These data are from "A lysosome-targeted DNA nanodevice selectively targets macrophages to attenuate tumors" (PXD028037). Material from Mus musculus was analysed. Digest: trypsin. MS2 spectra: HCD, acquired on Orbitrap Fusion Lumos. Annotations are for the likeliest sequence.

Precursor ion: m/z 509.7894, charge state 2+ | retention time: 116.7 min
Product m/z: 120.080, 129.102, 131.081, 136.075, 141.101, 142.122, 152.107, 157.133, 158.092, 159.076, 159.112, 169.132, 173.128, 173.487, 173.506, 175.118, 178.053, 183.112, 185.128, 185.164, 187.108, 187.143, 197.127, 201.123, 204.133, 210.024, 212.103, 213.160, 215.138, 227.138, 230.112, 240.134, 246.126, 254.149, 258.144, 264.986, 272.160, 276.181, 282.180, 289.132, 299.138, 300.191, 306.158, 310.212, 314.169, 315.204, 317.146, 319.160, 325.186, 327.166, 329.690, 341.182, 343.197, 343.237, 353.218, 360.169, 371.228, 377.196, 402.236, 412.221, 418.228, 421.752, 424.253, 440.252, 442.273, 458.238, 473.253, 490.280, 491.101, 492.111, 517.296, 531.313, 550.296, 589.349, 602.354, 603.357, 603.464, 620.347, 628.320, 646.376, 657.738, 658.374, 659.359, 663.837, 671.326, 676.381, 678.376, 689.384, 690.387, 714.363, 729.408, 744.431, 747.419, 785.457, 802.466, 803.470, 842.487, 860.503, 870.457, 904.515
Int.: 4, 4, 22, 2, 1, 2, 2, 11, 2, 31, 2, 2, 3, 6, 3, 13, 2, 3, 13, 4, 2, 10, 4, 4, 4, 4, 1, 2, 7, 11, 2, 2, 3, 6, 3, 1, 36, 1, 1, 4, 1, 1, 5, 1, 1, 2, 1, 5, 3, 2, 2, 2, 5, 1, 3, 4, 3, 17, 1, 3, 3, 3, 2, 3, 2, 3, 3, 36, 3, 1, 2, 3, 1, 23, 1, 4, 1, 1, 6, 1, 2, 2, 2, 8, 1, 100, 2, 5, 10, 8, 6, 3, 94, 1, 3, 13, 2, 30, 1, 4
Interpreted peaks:
175.12 y1 +R
306.16 y2 +M
377.20 y3 +A
490.28 y4 +L
589.35 y5 +V
676.38 y6 +S
747.42 y7 +A
860.50 y8 +L
159.08 b2 +SA
272.16 b3 +L
343.20 b4 +A
158.09 y1-NH3
289.13 y2-NH3
360.17 y3-NH3
473.25 y4-NH3
658.37 y6-H2O
659.36 y6-NH3
329.69 y6-H2O++
729.41 y7-H2O
842.49 y8-H2O
421.75 y8-H2O++
254.15 b3-H2O
325.19 b4-H2O
412.22 b5-H2O
131.08 a2
315.20 a4
157.13 internal AL-CO
159.11 internal SV-CO
185.13 internal AL
185.16 internal VL-CO
187.11 internal SV
213.16 internal VL
240.13 internal ASV-H2O
258.14 internal ASV
282.18 internal SVL-H2O
300.19 internal SVL
371.23 internal LASV
Top hit: SALASVLAMR, 0.99
Chemical formula: C43H79N13O13S; Calculated monoisotopic mass: 1017.5641 Da; Precursor error: +0.1 ppm; Intensity explained: 71%; Backbone bonds with an ion: 8 of 9; Protein's organism: Mus musculus; Neutral mass: 1017.564 Da; Order taken from the database: S1-A2
Likely also present: LTLSALVDGK (2+), giving y2 204.13, b2 215.14, y3 319.16, y4 418.23, y5 531.31, y6 602.35, y7 689.38, y8 802.47